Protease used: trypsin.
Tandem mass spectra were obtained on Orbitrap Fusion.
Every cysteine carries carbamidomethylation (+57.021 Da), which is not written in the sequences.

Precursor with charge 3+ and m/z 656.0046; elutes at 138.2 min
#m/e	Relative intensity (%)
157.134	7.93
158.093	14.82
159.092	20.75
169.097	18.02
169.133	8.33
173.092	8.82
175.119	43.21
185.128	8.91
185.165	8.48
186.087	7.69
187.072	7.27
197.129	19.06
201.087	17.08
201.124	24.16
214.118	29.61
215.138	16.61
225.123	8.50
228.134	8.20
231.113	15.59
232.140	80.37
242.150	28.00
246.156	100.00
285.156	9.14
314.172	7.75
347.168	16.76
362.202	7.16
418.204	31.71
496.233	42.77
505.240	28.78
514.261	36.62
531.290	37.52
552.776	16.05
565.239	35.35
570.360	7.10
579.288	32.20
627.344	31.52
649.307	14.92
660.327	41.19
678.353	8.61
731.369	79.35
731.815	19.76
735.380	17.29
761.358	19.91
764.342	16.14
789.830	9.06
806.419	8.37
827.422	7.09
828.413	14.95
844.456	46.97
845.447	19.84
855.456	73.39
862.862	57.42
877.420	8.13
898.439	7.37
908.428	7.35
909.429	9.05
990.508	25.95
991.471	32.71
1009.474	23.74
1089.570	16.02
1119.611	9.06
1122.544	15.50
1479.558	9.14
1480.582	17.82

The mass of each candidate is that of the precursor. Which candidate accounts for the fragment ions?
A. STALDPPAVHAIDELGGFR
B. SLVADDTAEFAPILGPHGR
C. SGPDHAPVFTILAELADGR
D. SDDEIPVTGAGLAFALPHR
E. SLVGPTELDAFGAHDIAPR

Option C: SGPDHAPVFTILAELADGR. The number of matched b and y ions is 2 for A, 3 for B, 14 for C, 1 for D and 2 for E.

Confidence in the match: 0.99
Assignments: 157.134: int LA-CO | 158.093: y_1-NH3 | 169.097: int AP | 169.133: int PV-CO | 173.092: int AE-CO | 175.119: y_1 | 185.128: int LA | 187.072: int AD | 197.129: int PV | 201.087: int AE | 214.118: a_3 | 215.138: int TI | 232.140: y_2 | 314.172: int LAE | 347.168: y_3 | 418.204: y_4 | 496.233: b_10-H2O^2 | 505.240: b_10^2 | 514.261: y_5-NH3 | 531.290: y_5 | 552.776: b_11-H2O^2 | 565.239: b_6 | 660.327: y_6 | 731.369: y_7 | 761.358: b_8 | 827.422: y_8-NH3 | 844.456: y_8 | 908.428: b_9 | 991.471: b_10-H2O | 1009.474: b_10 | 1122.544: b_11